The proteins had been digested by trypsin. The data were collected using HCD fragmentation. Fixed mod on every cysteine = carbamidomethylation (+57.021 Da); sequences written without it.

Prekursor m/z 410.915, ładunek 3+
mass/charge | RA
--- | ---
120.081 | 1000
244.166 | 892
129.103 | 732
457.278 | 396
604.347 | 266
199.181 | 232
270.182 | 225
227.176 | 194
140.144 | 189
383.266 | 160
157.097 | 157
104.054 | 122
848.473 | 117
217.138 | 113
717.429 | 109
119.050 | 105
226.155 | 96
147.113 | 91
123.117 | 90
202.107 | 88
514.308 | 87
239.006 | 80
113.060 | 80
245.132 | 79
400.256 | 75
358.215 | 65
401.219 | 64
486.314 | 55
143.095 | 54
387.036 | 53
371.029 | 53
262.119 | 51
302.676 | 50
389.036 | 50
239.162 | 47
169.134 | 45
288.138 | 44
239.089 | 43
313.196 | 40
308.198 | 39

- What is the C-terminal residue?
  Residue: lysine (K).

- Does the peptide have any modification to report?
  Modifications to report: none.

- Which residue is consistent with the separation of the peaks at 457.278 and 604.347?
  They sit 147.069 apart, and that matches phenylalanine (F) (residue mass 147.068).

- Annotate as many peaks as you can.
  147.113 y1 +K | 244.166 y2 +P | 400.256 y4 +GV | 457.278 y5 +G | 604.347 y6 +F | 302.676 y6^2 | 717.429 y7 +L | 848.473 y8 +M | 157.097 b2 +GV | 270.182 b3 +L | 383.266 b4 +L | 514.308 b5 +M | 226.155 y2-H2O | 129.103 a2 | 486.314 a5 | 199.181 internal LL-CO | 217.138 internal LM-CO | 227.176 internal LL | 245.132 internal LM | 262.119 internal FGG | 358.215 internal LLM | 104.054 immonium M | 120.081 immonium F

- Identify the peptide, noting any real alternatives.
  GVLLMLFGGVPK, 0.99

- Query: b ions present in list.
  b2, b3, b4 and b5.